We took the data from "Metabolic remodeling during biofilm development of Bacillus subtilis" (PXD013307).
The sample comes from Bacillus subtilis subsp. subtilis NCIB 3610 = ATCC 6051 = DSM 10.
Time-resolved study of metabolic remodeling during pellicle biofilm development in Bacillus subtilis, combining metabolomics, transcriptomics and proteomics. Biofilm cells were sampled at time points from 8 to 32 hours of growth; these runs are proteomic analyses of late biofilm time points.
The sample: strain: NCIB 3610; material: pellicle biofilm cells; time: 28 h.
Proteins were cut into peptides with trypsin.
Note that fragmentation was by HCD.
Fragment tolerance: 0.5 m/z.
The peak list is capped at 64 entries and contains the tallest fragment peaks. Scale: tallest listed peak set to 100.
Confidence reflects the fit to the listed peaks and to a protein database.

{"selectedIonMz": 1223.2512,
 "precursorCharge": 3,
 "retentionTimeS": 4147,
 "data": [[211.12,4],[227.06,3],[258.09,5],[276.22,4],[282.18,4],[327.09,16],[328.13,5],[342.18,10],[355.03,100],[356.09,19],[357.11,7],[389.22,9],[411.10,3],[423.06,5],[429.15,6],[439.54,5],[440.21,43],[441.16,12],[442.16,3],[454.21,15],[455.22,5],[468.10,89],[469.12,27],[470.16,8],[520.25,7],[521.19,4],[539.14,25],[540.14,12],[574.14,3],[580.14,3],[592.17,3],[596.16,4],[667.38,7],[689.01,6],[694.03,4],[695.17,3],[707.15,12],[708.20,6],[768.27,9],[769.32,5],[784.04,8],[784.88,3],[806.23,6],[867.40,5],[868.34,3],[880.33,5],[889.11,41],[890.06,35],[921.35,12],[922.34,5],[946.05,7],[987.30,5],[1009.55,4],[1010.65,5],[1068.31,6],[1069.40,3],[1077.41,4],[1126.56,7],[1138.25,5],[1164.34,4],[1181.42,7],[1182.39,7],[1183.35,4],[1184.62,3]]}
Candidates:
  C[Carbamidomethyl]N[Ammonia-loss]PLAGDPEDSYDVDFIPIGTGKNEIVTFMLEK [40%]
Precursor neutral mass: 3666.732 Da
Labelled peaks:
ion	m/z
y2	276.22
a3	327.09
b3	355.03
b3 13C	356.09
y3	389.22
a4	440.21
b4	468.10
b4 13C	469.12
y4	520.25
b5	539.14
b5 13C	540.14
b6	596.16
y6	768.27
y6 13C	769.32
y14^2	784.04
y7	867.40
y7 13C	868.34
y16^2	889.11